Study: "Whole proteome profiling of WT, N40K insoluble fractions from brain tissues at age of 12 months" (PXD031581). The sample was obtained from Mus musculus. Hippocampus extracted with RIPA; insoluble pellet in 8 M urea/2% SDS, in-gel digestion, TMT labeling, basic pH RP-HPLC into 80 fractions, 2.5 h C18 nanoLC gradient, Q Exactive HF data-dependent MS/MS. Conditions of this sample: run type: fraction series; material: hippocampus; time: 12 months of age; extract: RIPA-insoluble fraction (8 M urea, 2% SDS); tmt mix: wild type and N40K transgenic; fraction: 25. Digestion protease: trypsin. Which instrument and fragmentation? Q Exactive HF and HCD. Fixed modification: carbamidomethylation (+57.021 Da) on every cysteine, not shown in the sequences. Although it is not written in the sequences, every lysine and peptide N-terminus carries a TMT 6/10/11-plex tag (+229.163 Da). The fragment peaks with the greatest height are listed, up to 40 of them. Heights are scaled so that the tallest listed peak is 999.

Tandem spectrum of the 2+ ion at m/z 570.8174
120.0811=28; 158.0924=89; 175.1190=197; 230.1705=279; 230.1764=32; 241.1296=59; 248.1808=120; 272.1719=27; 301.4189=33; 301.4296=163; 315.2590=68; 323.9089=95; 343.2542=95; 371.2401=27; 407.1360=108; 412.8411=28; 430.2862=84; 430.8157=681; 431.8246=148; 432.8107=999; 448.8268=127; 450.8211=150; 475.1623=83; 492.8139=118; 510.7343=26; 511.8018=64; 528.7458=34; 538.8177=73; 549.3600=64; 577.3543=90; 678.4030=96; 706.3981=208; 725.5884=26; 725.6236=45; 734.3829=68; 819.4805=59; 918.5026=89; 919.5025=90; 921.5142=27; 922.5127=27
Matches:
- ISFELM[+15.9949]R	99%
Modifications: oxidation on M6; Calculated mass: 1139.6212 Da; Mass error: -0.8 ppm; From protein: E3 ubiquitin-protein ligase CHIP (Stub1, Q9WUD1); Protein positions: 236-242; Organism: Mus musculus; Order not fixed by the main ion series: none
Peak identities:
- 175.1190: y1 +R
- 343.2542: b1 +I
- 430.2862: b2 +S
- 577.3543: b3 +F
- 706.3981: b4 +E
- 819.4805: b5 +L
- 158.0924: y1-NH3
- 371.2401: y3-CH4SO
- 734.3829: y6-CH4SO
- 315.2590: a1
- 549.3600: a3
- 678.4030: a4
- 538.8177: precursor-CH4SO^2
- 120.0811: Imm-F
- 230.1705: cleaved tag